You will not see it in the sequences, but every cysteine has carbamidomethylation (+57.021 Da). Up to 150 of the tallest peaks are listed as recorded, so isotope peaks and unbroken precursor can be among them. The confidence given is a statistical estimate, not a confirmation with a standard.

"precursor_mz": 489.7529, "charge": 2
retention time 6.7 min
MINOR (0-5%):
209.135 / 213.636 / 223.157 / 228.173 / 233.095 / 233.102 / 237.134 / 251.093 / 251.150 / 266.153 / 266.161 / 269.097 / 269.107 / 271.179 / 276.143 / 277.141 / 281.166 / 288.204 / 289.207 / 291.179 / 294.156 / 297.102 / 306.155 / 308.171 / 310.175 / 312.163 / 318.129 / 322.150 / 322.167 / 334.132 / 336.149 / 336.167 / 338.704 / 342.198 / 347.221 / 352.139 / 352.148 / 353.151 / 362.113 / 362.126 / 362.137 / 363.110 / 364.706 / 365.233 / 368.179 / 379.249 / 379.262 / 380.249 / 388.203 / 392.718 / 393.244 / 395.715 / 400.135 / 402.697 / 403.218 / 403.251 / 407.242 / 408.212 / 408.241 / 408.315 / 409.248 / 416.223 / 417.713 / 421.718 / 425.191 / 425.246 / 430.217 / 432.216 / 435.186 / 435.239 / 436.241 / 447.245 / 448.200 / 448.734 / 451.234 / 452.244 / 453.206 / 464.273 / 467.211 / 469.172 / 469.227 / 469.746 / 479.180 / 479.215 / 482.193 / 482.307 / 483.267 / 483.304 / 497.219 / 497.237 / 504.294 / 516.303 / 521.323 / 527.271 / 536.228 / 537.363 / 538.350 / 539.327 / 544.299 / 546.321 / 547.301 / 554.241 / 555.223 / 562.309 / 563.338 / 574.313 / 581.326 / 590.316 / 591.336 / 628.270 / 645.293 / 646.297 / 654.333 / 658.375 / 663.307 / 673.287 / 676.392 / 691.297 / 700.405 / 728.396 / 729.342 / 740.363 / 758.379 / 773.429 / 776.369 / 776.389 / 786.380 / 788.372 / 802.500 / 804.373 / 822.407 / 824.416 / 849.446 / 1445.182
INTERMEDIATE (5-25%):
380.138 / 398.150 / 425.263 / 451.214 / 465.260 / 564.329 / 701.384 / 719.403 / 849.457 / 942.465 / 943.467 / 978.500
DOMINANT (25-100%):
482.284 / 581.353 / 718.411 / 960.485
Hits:
1. EMHVGHLR 0.99
Modifications: none | Monoisotopic mass: 977.4865 Da | Error: +4.8 ppm | Share of listed intensity explained: 71% | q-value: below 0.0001
Fragment matches:
288.20,y2
425.26,y3
482.28,y4
581.35,y5
291.18,y5(2+)
718.41,y6
849.45,y7
398.15,b3
497.22,b4
554.24,b5
691.30,b6
402.70,b7(2+)
271.18,y2-NH3
464.27,y4-H2O
465.26,y4-NH3
564.33,y5-NH3
701.38,y6-NH3
380.14,b3-H2O
536.23,b5-H2O
673.29,b6-H2O
786.38,b7-H2O
233.10,a2
663.31,a6
978.50,precursor
223.16,int(HL-CO)
237.13,int(HV)
251.15,int(HL)
269.11,int(MH)
294.16,int(HVG)
308.17,int(GHL)
407.24,int(VGHL)

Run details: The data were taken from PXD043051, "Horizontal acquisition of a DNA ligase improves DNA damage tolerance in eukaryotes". Sample source (organism): Adineta vaga. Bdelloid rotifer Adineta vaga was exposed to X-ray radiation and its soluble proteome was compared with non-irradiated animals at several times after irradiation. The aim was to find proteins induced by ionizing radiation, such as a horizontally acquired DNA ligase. The proteins were cleaved with trypsin. Source instrument: timsTOF Pro.